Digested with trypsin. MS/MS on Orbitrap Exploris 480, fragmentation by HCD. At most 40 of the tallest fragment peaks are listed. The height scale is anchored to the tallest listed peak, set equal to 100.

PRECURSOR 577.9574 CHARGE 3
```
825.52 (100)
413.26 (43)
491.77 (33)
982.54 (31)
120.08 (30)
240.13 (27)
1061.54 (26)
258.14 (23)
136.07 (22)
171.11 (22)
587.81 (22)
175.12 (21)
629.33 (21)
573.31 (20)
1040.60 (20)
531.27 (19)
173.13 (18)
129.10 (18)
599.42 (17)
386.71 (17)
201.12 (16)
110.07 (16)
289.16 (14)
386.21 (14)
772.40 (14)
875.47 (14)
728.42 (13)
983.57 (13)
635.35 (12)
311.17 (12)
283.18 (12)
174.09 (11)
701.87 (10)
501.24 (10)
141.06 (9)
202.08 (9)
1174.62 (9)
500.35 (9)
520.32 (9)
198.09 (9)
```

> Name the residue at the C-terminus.
Arginine, written R.

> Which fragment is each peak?
175.12  y1 +R
386.21  y3 +NP
501.24  y4 +D
629.33  y5 +K
875.47  y7 +FV
1061.54  y9 +GE
531.27  y9^2
1174.62  y10 +L
587.81  y10^2
701.87  y12^2 +DI
202.08  b2 +NS
635.35  y11-H2O^2
174.09  a2
120.08  Imm-F

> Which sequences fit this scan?
NSQDILGEFVKDNPR (99%)
Probably co-isolated: LGSAPEVLLVR/2 at m/z 577.35, with b2 171.11, b3 258.14, y4 500.35, y5 599.42, y7 825.52, y10 1040.60